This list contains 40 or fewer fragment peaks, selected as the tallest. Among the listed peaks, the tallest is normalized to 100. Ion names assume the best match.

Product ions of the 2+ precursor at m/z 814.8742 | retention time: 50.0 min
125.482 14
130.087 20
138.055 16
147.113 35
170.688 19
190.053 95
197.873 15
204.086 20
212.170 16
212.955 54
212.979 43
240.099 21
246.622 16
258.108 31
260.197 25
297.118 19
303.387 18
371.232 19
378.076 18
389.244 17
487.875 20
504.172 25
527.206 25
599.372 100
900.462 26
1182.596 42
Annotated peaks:
147.11 → y1 +K
260.20 → y2 +I
389.24 → y3 +E
599.37 → y5 +PI
900.46 → y8 +DGE
1182.60 → y11 +GPQ
190.05 → b1 +[Acetyl]-M[Oxidation]
504.17 → b4 +EQG
130.09 → y1-NH3
371.23 → y3-H2O
240.10 → internal-EQ-H2O
258.11 → internal-EQ
527.21 → internal-PQDGE
Suggested sequence: [Acetyl]-M[Oxidation]EQGPQDGEPIEIK - 99%
Calculated monoisotopic mass: 1627.7400 Da
Matched intensity: 63%
Bond coverage: 8 of 13
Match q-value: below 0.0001
Species: Bos taurus
Order not shown by the fragments: E2-Q3, P5-Q6, D7-E9, P10-I11

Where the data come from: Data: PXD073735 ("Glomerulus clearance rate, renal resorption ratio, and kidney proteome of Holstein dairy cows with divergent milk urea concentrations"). Sample origin: Bos taurus. Experimental condition: strain: German Holstein; material: kidney cortex and medulla; medium: total mixed ration, 15% crude protein. Protease for the digest: trypsin. Instrument for these spectra: Q Exactive HF.